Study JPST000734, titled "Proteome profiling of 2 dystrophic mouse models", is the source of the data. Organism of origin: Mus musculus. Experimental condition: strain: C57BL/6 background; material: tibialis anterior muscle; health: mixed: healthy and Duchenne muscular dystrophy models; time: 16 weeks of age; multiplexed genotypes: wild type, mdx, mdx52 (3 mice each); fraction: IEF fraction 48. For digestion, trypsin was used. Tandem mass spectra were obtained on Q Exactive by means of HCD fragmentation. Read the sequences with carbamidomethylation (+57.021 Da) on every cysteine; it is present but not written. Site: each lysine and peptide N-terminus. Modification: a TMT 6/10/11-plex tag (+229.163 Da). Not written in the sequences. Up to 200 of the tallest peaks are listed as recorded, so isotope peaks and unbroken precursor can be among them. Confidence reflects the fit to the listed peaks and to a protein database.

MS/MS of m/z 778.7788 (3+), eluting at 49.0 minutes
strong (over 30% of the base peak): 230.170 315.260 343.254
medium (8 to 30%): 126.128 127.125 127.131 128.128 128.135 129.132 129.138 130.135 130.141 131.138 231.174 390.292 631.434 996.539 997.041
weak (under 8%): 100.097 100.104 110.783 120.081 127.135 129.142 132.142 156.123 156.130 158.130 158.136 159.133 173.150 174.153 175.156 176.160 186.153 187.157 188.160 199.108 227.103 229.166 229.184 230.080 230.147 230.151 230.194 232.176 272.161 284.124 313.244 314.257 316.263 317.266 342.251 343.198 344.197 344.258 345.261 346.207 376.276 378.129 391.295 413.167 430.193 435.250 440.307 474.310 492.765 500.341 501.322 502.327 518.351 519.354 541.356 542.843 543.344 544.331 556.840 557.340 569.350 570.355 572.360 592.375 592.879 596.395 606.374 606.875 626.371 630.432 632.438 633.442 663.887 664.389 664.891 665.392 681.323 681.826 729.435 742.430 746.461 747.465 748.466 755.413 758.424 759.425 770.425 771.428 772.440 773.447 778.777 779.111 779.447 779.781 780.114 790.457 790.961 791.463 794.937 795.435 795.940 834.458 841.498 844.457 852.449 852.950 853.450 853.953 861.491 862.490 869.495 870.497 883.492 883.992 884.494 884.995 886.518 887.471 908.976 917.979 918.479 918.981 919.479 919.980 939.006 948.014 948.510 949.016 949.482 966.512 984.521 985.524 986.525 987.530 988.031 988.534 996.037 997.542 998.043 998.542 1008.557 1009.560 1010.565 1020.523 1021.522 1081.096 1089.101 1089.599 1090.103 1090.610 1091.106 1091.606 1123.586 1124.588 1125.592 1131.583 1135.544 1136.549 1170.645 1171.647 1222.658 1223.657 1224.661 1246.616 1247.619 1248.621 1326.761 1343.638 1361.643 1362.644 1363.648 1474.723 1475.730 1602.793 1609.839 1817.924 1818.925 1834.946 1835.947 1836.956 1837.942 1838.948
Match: no reliable match
Observed mass: 2333.315 Da